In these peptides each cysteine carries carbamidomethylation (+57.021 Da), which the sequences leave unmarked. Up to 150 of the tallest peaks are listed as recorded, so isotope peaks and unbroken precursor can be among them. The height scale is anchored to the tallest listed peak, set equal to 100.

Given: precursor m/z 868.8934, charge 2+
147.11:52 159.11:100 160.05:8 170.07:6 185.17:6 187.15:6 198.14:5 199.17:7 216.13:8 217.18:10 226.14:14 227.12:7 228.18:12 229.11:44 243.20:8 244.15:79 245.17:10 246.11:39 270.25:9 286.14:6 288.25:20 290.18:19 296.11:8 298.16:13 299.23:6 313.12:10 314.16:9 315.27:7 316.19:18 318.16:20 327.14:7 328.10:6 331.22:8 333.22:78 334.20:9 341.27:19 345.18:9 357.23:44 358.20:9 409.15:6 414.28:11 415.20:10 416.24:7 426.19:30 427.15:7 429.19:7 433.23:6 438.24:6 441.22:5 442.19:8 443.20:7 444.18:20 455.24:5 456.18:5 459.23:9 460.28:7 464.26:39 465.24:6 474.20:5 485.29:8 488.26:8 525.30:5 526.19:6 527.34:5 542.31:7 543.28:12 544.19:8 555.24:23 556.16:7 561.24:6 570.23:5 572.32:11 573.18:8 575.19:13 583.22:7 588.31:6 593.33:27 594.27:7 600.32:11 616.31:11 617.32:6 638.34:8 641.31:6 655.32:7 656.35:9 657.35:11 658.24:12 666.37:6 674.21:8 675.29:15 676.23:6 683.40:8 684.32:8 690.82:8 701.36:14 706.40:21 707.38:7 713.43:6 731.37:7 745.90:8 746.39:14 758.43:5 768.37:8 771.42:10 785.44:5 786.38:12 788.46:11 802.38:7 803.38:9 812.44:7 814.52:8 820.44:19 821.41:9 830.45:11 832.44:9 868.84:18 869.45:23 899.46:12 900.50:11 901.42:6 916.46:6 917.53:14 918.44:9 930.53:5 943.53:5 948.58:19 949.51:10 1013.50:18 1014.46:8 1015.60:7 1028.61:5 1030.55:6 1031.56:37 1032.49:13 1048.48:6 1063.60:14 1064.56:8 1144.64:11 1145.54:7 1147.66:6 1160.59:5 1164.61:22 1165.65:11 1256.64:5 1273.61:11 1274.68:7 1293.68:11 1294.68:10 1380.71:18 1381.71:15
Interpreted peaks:
- 147.11: y1
- 159.11: imm(W)
- 229.11: b2
- 316.19: y2-NH3
- 333.22: y2
- 357.23: b3
- 358.20: b3 isotope
- 426.19: b4-H2O
- 444.18: b4
- 464.26: y3
- 465.24: y3 isotope
- 555.24: b5-H2O
- 593.33: y4
- 594.27: y4 isotope
- 656.35: b6-H2O
- 657.35: b6-NH3
- 674.21: b6
- 690.82: y11++
- 706.40: y5
- 707.38: y5 isotope
- 802.38: y6-H2O
- 803.38: y6-NH3 or y13-H2O++
- 812.44: y13++
- 820.44: y6
- 821.41: y6 isotope
- 899.46: b8-H2O
- 917.53: b8
- 918.44: b8 isotope
- 930.53: y7-H2O
- 948.58: y7
- 949.51: y7 isotope
- 1013.50: b9-H2O
- 1031.56: b9
- 1032.49: b9 isotope
- 1063.60: y8
- 1064.56: y8 isotope
- 1144.64: b10
- 1145.54: b10 isotope
- 1147.66: y9-NH3
- 1164.61: y9
- 1165.65: y9 isotope
- 1256.64: b11-NH3
- 1273.61: b11
- 1274.68: b11 isotope
- 1293.68: y10
- 1294.68: y10 isotope
- 1380.71: y11
- 1381.71: y11 isotope
Best candidate: [+42.0106]-ADQSETDKNIEMWK, confident
Modified residues: acetylation on the N-terminus | Calculated mass: 1735.7723 Da | Error: -0.0 ppm | Intensity explained: 48% | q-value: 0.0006 | From protein: Eukaryotic release factor 1 (CHLRE_13g587050v5, Q8VZZ5) | Position in protein: 2-15 | Species: Chlamydomonas reinhardtii | Measured neutral mass: 1735.772 Da

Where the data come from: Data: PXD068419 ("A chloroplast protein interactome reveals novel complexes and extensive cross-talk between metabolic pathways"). The sample originates from Chlamydomonas reinhardtii. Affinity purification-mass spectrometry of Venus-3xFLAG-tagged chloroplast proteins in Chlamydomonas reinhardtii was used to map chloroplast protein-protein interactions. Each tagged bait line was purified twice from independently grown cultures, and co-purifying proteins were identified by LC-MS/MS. Sample details: material: cells; genotype: expressing Venus-3xFLAG-tagged chloroplast protein; treatment: anti-FLAG affinity purification; medium: TP medium, air bubbling, 150 umol photons m-2 s-1 light; extract: FLAG pull-down eluate, in-gel tryptic digest. Digestion was done with trypsin. Data were collected on Orbitrap Fusion Lumos. The fragment scans are low resolution (about ±0.5 m/z).